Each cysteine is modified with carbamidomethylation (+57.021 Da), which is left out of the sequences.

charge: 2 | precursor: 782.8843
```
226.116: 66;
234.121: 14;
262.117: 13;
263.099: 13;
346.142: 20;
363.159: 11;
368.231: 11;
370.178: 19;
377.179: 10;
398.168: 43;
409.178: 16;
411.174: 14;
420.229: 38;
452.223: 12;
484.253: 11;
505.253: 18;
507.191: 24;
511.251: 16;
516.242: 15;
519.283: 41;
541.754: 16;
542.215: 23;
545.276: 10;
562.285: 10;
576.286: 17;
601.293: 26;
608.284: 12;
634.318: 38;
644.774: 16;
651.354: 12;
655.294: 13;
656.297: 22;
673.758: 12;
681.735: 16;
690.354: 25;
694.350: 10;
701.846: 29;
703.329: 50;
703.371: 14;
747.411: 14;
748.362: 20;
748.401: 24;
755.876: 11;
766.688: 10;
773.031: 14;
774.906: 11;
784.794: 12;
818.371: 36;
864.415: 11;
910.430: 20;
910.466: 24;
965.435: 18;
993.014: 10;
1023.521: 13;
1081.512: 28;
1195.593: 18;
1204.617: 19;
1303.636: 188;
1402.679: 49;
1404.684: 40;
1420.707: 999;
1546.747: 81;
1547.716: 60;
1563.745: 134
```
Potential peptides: {"GSPQGDIYLDVSWK": 0.99}
Mods: none
Precursor error: -1.8 ppm
Bond coverage: 8 of 13
Protein match: Tricalbin-3 (TCB3, Q03640)
Taxon: Saccharomyces cerevisiae
Order not shown by the fragments: G1-S2, P3-Q4, G5-D6, S12-K14
What each peak is:
```
226.116: 66 unknown;
234.121: 14 unknown;
262.117: 13 unknown;
263.099: 13 unknown;
346.142: 20 unknown;
363.159: 11 unknown;
368.231: 11 unknown;
370.178: 19 b4;
377.179: 10 unknown;
398.168: 43 PQGD internal;
409.178: 16 b5-H2O;
411.174: 14 unknown;
420.229: 38 y3;
452.223: 12 unknown;
484.253: 11 unknown;
505.253: 18 unknown;
507.191: 24 unknown;
511.251: 16 PQGDI internal;
516.242: 15 unknown;
519.283: 41 y4;
541.754: 16 unknown;
542.215: 23 b6;
545.276: 10 unknown;
562.285: 10 unknown;
576.286: 17 unknown;
601.293: 26 unknown;
608.284: 12 unknown;
634.318: 38 y5;
644.774: 16 unknown;
651.354: 12 unknown;
655.294: 13 b7;
656.297: 22 unknown;
673.758: 12 unknown;
681.735: 16 unknown;
690.354: 25 unknown;
694.350: 10 unknown;
701.846: 29 y12-H2O++;
703.329: 50 unknown;
703.371: 14 unknown;
747.411: 14 y6;
748.362: 20 unknown;
748.401: 24 unknown;
755.876: 11 unknown;
766.688: 10 unknown;
773.031: 14 unknown;
774.906: 11 unknown;
784.794: 12 unknown;
818.371: 36 b8;
864.415: 11 unknown;
910.430: 20 unknown;
910.466: 24 y7;
965.435: 18 unknown;
993.014: 10 unknown;
1023.521: 13 unknown;
1081.512: 28 unknown;
1195.593: 18 y10;
1204.617: 19 unknown;
1303.636: 188 unknown;
1402.679: 49 y12-H2O;
1404.684: 40 unknown;
1420.707: 999 y12;
1546.747: 81 unknown;
1547.716: 60 unknown;
1563.745: 134 unknown
```
Likely co-fragmented peptide: DFPQLFNGGQATDR (2+, m/z 783.37): b5 = 601.293 | b6 = 748.362 | y9 = 965.435 | y12 = 1303.636

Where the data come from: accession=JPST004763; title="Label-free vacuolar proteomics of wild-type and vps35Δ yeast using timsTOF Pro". This sample is of Saccharomyces cerevisiae origin. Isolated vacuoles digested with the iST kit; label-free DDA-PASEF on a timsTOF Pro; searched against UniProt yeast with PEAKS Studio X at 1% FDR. Sample conditions: strain: BY4741; material: isolated vacuoles; genotype: vps35 deletion; time: stationary phase. Proteolysis: trypsin. The measurements were made on timsTOF Pro.